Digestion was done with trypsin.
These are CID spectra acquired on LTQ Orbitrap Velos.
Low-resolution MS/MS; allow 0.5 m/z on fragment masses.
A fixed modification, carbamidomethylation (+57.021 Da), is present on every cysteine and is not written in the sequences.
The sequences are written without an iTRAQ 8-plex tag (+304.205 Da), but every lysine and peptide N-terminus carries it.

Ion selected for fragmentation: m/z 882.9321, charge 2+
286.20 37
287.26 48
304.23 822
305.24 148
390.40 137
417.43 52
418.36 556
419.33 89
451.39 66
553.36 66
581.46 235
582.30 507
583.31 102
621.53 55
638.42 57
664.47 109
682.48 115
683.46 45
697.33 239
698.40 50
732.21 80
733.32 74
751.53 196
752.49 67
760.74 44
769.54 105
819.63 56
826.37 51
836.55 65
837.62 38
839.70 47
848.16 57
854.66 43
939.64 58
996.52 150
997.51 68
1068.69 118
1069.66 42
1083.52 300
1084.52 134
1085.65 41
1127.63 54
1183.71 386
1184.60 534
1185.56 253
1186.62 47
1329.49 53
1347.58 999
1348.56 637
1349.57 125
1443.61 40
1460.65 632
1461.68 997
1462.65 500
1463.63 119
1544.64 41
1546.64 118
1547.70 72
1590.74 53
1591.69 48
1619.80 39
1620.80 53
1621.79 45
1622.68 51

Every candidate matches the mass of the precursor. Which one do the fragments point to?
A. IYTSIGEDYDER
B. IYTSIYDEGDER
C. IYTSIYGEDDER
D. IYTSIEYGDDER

The answer is A. b and y ions with a match: 17 for A, 12 for B, 12 for C and 12 for D.

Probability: 99%
Peak labels: 304.23 (y2), 582.30 (y4), 697.33 (y5), 826.37 (y6), 996.52 (y8), 1083.52 (y9), 1184.60 (y10), 1347.58 (y11), 418.36 (b1), 581.46 (b2), 682.48 (b3), 769.54 (b4), 939.64 (b6), 1068.69 (b7), 1183.71 (b8), 1461.68 (b10), 1590.74 (b11), 286.20 (y2-H2O), 287.26 (y2-NH3), 664.47 (b3-H2O), 751.53 (b4-H2O), 1443.61 (b10-H2O), 390.40 (a1), 553.36 (a2), 854.66 (a5), 583.31 (y4 13C), 683.46 (b3 13C), 698.40 (y5 13C), 997.51 (y8 13C), 1069.66 (b7 13C), 1084.52 (y9 13C), 1185.56 (y10 13C), 1348.56 (y11 13C), 1462.65 (b10 13C), 1591.69 (b11 13C)